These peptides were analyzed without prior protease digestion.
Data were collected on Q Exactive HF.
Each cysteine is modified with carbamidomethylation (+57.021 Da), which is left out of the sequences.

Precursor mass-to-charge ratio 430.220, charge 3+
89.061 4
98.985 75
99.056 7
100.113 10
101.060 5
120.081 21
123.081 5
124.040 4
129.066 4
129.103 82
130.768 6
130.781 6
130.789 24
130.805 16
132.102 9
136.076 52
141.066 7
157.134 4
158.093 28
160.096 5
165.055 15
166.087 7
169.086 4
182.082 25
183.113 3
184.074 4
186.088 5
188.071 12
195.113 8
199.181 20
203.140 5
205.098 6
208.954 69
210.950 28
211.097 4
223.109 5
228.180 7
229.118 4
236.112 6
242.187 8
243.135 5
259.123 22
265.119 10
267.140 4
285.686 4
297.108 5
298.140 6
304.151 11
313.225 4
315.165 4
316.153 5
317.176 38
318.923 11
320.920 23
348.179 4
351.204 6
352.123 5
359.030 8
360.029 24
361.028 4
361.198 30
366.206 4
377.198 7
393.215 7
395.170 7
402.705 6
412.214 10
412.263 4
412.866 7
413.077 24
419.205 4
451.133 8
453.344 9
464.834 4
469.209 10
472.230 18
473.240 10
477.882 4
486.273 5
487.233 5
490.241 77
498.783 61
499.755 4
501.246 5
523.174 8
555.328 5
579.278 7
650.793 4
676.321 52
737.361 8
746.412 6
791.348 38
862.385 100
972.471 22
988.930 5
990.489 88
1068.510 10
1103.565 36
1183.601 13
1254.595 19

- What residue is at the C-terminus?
  That is tryptophan (W).

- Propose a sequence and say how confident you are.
  NALKADWERW, confident, 99%

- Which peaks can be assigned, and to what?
  862.385 [y6], 990.489 [y7], 490.241 [y3], 676.321 [y4], 791.348 [y5], 1103.565 [y8], 361.198 [y2], 158.093 [a2], 972.471 [y7-18], 472.230 [y3-18], 205.098 [y1], 501.246 [KADW internal], 186.088 [b2], 487.233 [y7-17(2+)], 313.225 [ALK internal], 315.165 [KAD internal]

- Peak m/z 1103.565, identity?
  Assignment for m/z 1103.565: y8, i.e. the last 8 residues (LKADWERW), charge 1+.